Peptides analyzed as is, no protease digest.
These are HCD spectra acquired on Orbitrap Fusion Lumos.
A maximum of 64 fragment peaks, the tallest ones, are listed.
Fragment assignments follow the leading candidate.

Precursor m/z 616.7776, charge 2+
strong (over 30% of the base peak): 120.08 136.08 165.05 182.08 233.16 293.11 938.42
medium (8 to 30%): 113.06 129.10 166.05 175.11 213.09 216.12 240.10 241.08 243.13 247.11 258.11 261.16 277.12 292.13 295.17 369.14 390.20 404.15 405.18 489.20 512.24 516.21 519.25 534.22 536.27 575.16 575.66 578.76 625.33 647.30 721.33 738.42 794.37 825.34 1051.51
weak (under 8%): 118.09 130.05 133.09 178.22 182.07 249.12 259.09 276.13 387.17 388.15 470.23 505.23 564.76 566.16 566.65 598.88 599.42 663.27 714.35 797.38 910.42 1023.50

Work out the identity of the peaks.
| m/z | ion |
|---|---|
| 182.08 | y1 +Y |
| 261.16 | b2 +FI |
| 390.20 | b3 +E |
| 519.25 | b4 +E |
| 647.30 | b5 +Q |
| 794.37 | b6 +F |
| 292.13 | y2-H2O |
| 293.11 | y2-NH3 |
| 825.34 | y6-H2O |
| 233.16 | a2 |
| 387.17 | EQF-H2O internal |
| 405.18 | EQF internal |
| 534.22 | EEQF internal |
| 120.08 | imm(F) |
| 136.08 | imm(Y) |

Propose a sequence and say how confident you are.
FIEEQFEQY (0.99)

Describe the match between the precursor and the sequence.
The error is +0.8 ppm relative to the theoretical m/z of 616.7771.